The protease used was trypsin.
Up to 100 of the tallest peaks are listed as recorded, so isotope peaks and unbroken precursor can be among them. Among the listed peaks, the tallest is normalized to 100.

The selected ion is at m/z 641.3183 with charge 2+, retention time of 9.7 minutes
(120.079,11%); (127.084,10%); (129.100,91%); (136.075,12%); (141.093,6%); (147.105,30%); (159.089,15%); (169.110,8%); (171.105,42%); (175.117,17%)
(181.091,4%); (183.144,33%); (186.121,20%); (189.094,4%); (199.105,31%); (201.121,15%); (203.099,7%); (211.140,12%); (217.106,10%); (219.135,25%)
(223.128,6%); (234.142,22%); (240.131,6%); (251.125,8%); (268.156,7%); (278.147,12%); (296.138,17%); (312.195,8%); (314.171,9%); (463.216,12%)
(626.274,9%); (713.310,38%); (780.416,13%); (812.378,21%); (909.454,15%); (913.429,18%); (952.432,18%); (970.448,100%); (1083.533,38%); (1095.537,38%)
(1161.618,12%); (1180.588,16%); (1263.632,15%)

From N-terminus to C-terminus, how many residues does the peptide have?
The peptide has 12 residues.

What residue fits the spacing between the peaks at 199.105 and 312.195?
That is a gap of 113.090, so it matches leucine or isoleucine (L/I) (residue mass 113.084).

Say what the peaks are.
y2 at 234.142, y4 at 463.216, y5 at 626.274, y6 at 713.310, y7 at 812.378, y8 at 913.429, y9 at 970.448, y10 at 1083.533, y11 at 1180.588, b2 at 199.105, b3 at 312.195, y9-H2O at 952.432, immonium Y at 136.075

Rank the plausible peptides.
TPIGTVSYNDSK, 99%

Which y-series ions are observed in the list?
y2, y4, y5, y6, y7, y8, y9, y10 and y11.

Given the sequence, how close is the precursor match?
Error -2.2 ppm vs. calculated m/z 641.3197.